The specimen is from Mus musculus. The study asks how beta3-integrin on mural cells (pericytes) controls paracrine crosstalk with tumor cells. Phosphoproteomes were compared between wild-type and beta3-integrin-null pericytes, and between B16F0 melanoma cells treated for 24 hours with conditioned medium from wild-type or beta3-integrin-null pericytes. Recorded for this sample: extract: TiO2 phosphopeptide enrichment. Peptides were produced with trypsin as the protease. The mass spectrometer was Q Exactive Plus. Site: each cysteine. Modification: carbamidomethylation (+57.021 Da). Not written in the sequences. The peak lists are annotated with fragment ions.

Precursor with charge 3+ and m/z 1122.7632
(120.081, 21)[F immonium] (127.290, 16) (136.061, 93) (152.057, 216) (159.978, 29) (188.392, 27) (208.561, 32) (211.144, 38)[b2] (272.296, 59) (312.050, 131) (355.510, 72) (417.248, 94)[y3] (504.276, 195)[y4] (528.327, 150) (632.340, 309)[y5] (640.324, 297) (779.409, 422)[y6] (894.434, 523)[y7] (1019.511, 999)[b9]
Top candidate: LPPTFFCGVCS[+79.9663]DT[+79.9663]DEDNGNGEDFQSELR - 40%; alternatively LPPT[+79.9663]FFCGVCS[+79.9663]DTDEDNGNGEDFQSELR - 35%; alternatively LPPT[+79.9663]FFCGVCSDT[+79.9663]DEDNGNGEDFQSELR - 15%
Positional isomers that this scan does not fully resolve.
From protein: E3 SUMO-protein ligase RanBP2 (Ranbp2, Q9ERU9)
Species: Mus musculus
Precursor neutral mass: 3365.268 Da